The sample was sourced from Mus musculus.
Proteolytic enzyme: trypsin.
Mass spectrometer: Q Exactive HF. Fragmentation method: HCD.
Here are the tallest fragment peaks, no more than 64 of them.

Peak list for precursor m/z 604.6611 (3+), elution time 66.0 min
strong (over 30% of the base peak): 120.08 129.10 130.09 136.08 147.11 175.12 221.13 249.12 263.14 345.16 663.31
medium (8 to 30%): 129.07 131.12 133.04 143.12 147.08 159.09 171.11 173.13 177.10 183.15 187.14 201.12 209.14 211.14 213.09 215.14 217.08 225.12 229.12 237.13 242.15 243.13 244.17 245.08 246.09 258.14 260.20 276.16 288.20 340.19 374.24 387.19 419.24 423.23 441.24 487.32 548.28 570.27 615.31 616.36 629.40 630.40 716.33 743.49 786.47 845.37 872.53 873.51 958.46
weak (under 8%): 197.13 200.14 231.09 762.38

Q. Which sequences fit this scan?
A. IQPLETEQSGLELNLK [almost certain, 99%]

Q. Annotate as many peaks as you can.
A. [(129.10, "y_1-H2O"), (130.09, "y_1-NH3"), (147.11, "y_1"), (225.12, "b_2-NH3"), (242.15, "b_2"), (244.17, "y_4 2+"), (260.20, "y_2"), (374.24, "y_3"), (487.32, "y_4"), (616.36, "y_5"), (786.47, "y_7")]